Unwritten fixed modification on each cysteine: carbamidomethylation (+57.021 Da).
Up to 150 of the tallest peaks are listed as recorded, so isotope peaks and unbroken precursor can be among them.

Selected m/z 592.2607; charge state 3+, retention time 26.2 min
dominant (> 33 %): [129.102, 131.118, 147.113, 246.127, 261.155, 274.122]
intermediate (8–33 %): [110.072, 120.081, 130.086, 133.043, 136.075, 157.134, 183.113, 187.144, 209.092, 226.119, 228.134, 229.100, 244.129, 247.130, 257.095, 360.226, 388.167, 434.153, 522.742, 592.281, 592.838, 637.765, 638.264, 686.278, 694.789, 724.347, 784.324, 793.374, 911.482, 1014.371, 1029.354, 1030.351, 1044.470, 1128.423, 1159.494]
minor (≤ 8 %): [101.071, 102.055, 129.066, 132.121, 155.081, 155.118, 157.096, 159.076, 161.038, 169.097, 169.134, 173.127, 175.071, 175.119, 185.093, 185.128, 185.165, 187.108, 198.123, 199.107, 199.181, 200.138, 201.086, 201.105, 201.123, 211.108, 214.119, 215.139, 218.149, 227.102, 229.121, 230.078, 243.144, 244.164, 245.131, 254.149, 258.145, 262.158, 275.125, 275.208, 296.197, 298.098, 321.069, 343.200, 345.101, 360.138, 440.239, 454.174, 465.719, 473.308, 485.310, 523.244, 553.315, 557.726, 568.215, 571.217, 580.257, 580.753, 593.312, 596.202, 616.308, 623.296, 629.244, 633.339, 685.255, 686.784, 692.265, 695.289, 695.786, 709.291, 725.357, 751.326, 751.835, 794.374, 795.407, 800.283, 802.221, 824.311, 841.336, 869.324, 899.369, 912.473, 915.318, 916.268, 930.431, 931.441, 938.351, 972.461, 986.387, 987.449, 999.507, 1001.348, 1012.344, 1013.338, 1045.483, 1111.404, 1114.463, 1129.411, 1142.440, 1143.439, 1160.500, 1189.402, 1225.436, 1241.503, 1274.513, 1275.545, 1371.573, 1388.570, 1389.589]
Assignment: ICLNDDGGHCCLVNK [firm]
Formula: C70H115N23O25S3; Mass error: +0.3 ppm; Observed mass: 1773.760 Da
Marked peaks: 110.072 -> immonium H | 129.102 -> y1-H2O | 130.086 -> y1-NH3 | 133.043 -> immonium C(cam) | 147.113 -> y1 | 200.138 -> internal LN-CO | 214.119 -> internal VN | 228.134 -> internal LN | 230.078 -> internal ND | 243.144 -> y2-H2O | 244.129 -> y2-NH3 | 245.131 -> y2-NH3 13C | 246.127 -> a2 | 247.130 -> a2 13C | 261.155 -> y2 | 262.158 -> y2 13C | 274.122 -> b2 | 275.125 -> b2 13C | 298.098 -> internal HC | 321.069 -> internal CC | 343.200 -> y3-NH3 | 360.226 -> y3 | 388.167 -> internal CLN | 434.153 -> internal CCL | 465.719 -> y7++ | 473.308 -> y4 | 522.742 -> y9++ | 523.244 -> y9++ 13C | 580.257 -> y10++ | 616.308 -> y5-NH3 | 629.244 -> y11-NH3++ | 633.339 -> y5 | 637.765 -> y11++ | 638.264 -> y11++ 13C | 686.278 -> y12-NH3++ | 686.784 -> y12-NH3++ 13C | 694.789 -> y12++ | 695.289 -> y12++ 13C | 695.786 -> y12++ 13C2 | 751.326 -> y13++ | 793.374 -> y6 | 794.374 -> y6 13C | 930.431 -> y7 | 931.441 -> y7 13C | 987.449 -> y8 | 1044.470 -> y9 | 1142.440 -> b10 | 1143.439 -> b10 13C | 1159.494 -> y10 | 1160.500 -> y10 13C | 1274.513 -> y11 | 1388.570 -> y12

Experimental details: Ions fragmented via HCD. Source: synthetic peptides.